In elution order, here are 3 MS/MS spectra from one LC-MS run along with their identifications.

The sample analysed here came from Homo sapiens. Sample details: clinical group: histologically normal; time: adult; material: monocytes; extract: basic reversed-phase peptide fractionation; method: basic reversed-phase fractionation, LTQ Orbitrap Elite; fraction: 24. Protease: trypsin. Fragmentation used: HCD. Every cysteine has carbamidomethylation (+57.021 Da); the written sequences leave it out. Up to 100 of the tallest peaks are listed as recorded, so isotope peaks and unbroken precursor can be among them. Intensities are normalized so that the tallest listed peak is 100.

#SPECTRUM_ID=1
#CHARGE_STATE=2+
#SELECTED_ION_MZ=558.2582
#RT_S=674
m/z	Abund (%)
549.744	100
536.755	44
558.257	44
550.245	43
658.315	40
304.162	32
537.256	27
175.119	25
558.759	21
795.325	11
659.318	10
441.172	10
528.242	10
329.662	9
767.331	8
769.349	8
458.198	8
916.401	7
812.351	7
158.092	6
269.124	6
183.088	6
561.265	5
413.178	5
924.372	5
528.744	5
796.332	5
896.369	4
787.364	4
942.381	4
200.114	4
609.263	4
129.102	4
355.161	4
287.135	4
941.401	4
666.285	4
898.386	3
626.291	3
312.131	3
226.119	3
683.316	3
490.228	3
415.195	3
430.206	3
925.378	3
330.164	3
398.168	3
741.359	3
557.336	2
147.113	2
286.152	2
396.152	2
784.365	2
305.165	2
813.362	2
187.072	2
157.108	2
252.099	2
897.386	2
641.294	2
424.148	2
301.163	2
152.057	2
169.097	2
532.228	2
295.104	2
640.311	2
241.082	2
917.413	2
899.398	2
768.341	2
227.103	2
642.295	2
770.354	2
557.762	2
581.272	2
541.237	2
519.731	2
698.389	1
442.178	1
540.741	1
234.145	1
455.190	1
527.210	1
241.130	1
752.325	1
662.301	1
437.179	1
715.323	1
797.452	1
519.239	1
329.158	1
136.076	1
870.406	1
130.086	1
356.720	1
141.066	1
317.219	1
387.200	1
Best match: [Carbamyl]-REEPAGEER (prob. 99%)
Precursor neutral mass: 1114.502 Da
Residues whose order the peaks leave open: none
Peak annotations: 157.108 -> y_1-H2O | 158.092 -> y_1-NH3 | 169.097 -> int PA | 175.119 -> y_1 | 187.072 -> int GE | 200.114 -> b_1 | 226.119 -> int PAG | 227.103 -> int EP | 269.124 -> b_4-H2O^2 | 286.152 -> y_2-H2O | 287.135 -> y_2-NH3 | 301.163 -> a_2 | 304.162 -> y_2 | 305.165 -> y_2 iso1 | 312.131 -> b_2-NH3 | 329.158 -> b_2 | 329.662 -> y_6^2 | 330.164 -> y_6^2 iso1 | 355.161 -> int EPAG | 398.168 -> b_7-NH3^2 | 415.195 -> y_3-H2O | 430.206 -> a_3 | 441.172 -> b_3-NH3 | 442.178 -> b_3-NH3 iso1 | 458.198 -> b_3 | 490.228 -> y_4 | 549.744 -> parent-NH3^2 | 550.245 -> parent-NH3^2 iso1 | 558.257 -> parent^2 | 558.759 -> parent^2 iso1 | 561.265 -> y_5 | 609.263 -> b_5-NH3 | 626.291 -> b_5 | 640.311 -> y_6-H2O | 641.294 -> y_6-NH3 | 642.295 -> y_6-NH3 iso1 | 658.315 -> y_6 | 659.318 -> y_6 iso1 | 666.285 -> b_6-NH3 | 683.316 -> b_6 | 769.349 -> y_7-H2O | 770.354 -> y_7-H2O iso1 | 787.364 -> y_7 | 795.325 -> b_7-NH3 | 796.332 -> b_7-NH3 iso1 | 812.351 -> b_7 | 813.362 -> b_7 iso1 | 898.386 -> y_8-H2O | 916.401 -> y_8 | 924.372 -> b_8-NH3 | 925.378 -> b_8-NH3 iso1 | 941.401 -> b_8

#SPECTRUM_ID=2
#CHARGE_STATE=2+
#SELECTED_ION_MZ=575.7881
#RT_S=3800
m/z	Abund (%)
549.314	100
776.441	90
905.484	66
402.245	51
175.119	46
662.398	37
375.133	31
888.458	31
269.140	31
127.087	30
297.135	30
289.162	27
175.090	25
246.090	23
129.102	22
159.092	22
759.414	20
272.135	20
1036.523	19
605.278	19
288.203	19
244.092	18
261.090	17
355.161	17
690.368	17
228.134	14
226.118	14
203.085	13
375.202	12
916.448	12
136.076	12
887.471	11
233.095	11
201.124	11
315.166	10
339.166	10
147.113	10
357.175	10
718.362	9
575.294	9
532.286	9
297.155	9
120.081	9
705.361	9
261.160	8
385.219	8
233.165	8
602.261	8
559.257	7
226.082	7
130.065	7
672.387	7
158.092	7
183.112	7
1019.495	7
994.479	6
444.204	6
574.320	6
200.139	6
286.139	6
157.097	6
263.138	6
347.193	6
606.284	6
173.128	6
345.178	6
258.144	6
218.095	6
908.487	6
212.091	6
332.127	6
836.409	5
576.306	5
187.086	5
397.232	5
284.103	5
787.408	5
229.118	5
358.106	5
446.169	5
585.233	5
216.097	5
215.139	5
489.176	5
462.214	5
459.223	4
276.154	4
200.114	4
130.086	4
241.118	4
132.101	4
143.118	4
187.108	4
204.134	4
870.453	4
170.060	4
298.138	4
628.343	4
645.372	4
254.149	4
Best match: [Carbamyl]-AMENLFINR (prob. 99%)
Precursor neutral mass: 1149.562 Da
Residues whose order the peaks leave open: none
Peak annotations: 120.081 -> immonium F | 158.092 -> y_1-NH3 | 175.119 -> y_1 | 200.139 -> int NL-CO | 216.097 -> int EN-CO | 218.095 -> a_2 | 226.082 -> int EN-H2O | 228.134 -> int NL | 233.095 -> int ME-CO | 233.165 -> int LF-CO | 244.092 -> int EN | 246.090 -> b_2 | 261.090 -> int ME | 261.160 -> int LF | 272.135 -> y_2-NH3 | 289.162 -> y_2 | 339.166 -> int ENL-H2O | 357.175 -> int ENL | 375.133 -> b_3 | 375.202 -> int NLF | 385.219 -> y_3-NH3 | 402.245 -> y_3 | 489.176 -> b_4 | 532.286 -> y_4-NH3 | 549.314 -> y_4 | 585.233 -> b_5-NH3 | 602.261 -> b_5 | 645.372 -> y_5-NH3 | 662.398 -> y_5 | 759.414 -> y_6-NH3 | 776.441 -> y_6 | 887.471 -> y_7-H2O | 888.458 -> y_7-NH3 | 905.484 -> y_7 | 1019.495 -> y_8-NH3 | 1036.523 -> y_8

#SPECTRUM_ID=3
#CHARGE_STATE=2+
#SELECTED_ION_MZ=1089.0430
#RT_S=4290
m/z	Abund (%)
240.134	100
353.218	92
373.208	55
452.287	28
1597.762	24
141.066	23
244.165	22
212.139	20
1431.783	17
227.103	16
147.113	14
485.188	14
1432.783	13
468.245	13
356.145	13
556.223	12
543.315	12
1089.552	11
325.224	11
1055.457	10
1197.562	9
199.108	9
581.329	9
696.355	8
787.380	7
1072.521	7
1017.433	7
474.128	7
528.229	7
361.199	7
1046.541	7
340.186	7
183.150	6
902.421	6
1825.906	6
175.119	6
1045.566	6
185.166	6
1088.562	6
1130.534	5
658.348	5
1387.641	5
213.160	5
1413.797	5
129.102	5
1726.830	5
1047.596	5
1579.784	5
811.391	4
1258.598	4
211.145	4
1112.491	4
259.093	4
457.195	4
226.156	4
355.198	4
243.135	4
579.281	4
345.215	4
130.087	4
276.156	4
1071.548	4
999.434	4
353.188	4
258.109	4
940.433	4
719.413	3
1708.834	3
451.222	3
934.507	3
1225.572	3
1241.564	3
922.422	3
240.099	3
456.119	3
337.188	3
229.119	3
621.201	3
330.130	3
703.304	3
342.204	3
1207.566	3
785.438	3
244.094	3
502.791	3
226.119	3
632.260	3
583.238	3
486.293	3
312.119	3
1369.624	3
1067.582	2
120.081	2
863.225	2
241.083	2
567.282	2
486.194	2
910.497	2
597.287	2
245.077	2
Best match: [Acetyl]-PVIVEPLEQLDDEDGLPEK (prob. 99%)
Precursor neutral mass: 2176.071 Da
Residues whose order the peaks leave open: P1-I3, P6-L7
Peak annotations: 129.102 -> y_1-H2O | 130.087 -> y_1-NH3 | 147.113 -> y_1 | 211.145 -> a_2 | 276.156 -> y_2 | 340.186 -> int EPL | 342.204 -> int IVE | 355.198 -> y_3-H2O | 373.208 -> y_3 | 468.245 -> int PLEQ | 486.293 -> y_4 | 543.315 -> y_5 | 581.329 -> int PLEQL | 658.348 -> y_6 | 696.355 -> int PLEQLD | 787.380 -> y_7 | 902.421 -> y_8 | 999.434 -> y_9-H2O | 1017.433 -> y_9 | 1047.596 -> b_9 | 1112.491 -> y_10-H2O | 1130.534 -> y_10 | 1241.564 -> y_11-NH3 | 1258.598 -> y_11 | 1369.624 -> y_12-H2O | 1387.641 -> y_12 | 1579.784 -> y_14-H2O | 1597.762 -> y_14 | 1726.830 -> y_15 | 1825.906 -> y_16